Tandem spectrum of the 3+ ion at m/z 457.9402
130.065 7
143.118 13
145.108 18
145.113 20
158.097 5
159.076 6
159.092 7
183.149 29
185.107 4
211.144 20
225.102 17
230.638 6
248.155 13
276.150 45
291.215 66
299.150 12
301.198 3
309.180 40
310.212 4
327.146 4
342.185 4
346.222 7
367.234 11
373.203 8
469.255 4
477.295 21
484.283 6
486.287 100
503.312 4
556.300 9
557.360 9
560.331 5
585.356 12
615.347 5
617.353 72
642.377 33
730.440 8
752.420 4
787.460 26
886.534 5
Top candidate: [+144.1021]-MPLVGLGT[-18.0106]WK[+144.1021]
Assignment confidence: uncertain, 45%
Other possibilities: [+144.1021]-MPIVGLGT[-18.0106]WK[+144.1021] (uncertain, 45%)
These differ only by I and L, which have the same mass.
Fragment annotation (first sequence): b3+ = 486.29, y4+ = 617.35, y1+ = 291.22, b1+ = 276.15, y4++ = 309.18, b5+ = 642.38, PL-CO internal = 183.15, y6+ = 787.46, y2+ = 477.30, PL internal = 211.14, intact tag = 145.11, a1+ = 248.16, b4+ = 585.36, PLVG internal = 367.23, a4+ = 557.36, b2+ = 373.20, y5+ = 730.44, imm(W) = 159.09, y2-NH3++ = 230.64, y7+ = 886.53, y3+ = 560.33, GT[-18.0106]W internal = 327.15, PLV internal = 310.21

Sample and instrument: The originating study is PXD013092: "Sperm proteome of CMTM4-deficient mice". This one is from Mus musculus. The sample: material: sperm; itraq mix: Cmtm4 knockout and wild type. The enzyme used for digestion was trypsin. What were the spectra measured on? Q Exactive.